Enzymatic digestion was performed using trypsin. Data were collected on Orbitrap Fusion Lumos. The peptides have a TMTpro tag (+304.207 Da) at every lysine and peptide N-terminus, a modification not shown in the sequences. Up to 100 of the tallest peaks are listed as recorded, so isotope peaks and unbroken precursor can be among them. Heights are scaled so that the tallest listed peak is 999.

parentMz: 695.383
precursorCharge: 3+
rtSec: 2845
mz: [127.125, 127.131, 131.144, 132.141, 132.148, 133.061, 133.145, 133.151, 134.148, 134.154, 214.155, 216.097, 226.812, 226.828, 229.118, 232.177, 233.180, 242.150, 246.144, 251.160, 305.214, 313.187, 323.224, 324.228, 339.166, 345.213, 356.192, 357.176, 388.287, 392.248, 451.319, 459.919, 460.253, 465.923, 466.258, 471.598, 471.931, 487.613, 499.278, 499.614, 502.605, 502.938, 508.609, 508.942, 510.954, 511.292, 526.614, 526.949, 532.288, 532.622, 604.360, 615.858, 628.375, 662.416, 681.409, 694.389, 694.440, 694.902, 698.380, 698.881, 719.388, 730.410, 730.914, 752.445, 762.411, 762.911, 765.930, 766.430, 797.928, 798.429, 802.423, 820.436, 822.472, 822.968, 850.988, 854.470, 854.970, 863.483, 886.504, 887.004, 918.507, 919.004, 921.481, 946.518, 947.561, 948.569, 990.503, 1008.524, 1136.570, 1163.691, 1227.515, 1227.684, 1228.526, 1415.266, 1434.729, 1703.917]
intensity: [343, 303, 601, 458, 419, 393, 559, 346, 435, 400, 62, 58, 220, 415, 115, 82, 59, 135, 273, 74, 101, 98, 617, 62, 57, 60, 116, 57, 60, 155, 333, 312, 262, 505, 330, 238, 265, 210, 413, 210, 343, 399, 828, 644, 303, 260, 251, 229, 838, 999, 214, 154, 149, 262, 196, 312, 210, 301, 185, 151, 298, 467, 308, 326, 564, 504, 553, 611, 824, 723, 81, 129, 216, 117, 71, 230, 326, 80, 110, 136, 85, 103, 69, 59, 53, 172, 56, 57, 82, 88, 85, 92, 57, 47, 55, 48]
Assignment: EAVDTTSQPVATEK (fairly high, 90%)
Calculated mass: 2083.1294 Da | Bond coverage: 9 of 13 | Neutral mass: 2083.127 Da
Interpreted peaks: y(1) (451.319) | y(3) (681.409) | y(4) (752.445) | y(6) (948.569) | b(3) (604.360) | b(4) (719.388) | b(5) (820.436) | b(6) (921.481) | b(7) (1008.524) | b(8) (1136.570) | b(5)-H2O (802.423) | b(7)-H2O (990.503) | intact tag (305.214) | tag reporter (127.125) | tag reporter (127.131) | tag reporter (131.144) | tag reporter (132.141) | tag reporter (132.148) | tag reporter (133.145) | tag reporter (133.151) | tag reporter (134.148) | tag reporter (134.154)